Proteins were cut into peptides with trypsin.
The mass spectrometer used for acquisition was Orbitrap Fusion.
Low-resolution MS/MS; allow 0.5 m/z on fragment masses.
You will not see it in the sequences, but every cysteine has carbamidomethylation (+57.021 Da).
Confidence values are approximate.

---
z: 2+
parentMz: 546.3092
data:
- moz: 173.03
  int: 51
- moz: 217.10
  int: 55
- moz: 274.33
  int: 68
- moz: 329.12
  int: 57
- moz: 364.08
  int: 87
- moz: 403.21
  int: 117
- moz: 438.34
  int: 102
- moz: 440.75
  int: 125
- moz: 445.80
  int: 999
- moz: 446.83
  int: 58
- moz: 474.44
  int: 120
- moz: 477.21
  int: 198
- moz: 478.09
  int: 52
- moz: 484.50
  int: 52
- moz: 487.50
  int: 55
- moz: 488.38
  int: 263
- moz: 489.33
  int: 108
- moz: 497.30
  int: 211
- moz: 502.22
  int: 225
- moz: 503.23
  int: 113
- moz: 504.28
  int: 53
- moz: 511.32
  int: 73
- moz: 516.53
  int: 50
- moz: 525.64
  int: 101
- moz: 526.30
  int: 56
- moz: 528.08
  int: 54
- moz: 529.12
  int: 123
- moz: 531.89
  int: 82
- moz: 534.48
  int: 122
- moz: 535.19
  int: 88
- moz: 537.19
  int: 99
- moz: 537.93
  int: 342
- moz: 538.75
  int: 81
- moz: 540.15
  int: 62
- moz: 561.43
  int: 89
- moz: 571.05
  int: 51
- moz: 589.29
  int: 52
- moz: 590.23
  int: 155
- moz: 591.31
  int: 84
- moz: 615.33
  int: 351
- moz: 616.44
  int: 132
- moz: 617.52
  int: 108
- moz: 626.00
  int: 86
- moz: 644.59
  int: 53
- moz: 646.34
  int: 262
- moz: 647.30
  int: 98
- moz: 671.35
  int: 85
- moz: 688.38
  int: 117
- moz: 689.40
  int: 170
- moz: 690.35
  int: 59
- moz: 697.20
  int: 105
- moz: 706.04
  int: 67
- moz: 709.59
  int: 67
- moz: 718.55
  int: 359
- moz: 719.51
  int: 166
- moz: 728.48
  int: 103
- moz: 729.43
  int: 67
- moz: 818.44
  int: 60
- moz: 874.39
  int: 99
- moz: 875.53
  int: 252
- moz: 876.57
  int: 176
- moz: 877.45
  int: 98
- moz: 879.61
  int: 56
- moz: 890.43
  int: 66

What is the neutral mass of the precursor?
1090.604 Da = 2 × (m/z − 1.00728).

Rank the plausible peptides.
SEFIIVEVR
ID confidence: almost certain, 99%
Other contenders: none in contention

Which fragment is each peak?
217.10	b2+
364.08	b3+
403.21	y3+
438.34	y7++
477.21	b4+
478.09	b4+ 13C
502.22	y4+
537.19	prec-H2O++
590.23	b5+
615.33	y5+
616.44	y5+ 13C
671.35	b6-H2O+
689.40	b6+
690.35	b6+ 13C
728.48	y6+
818.44	b7+
875.53	y7+
876.57	y7+ 13C

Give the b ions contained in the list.
b2, b3, b4, b5, b6 and b7.

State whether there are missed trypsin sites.
No site was missed.

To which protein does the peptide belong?
Phosphatidylinositol-specific phospholipase C X domain-containing protein (KP509_10G080100, A0A8T2U107), residues 133 to 141.

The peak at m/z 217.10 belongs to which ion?
Ion: b2+. m/z: 217.10. Corresponds to the first 2 residues (SE), charge 1+.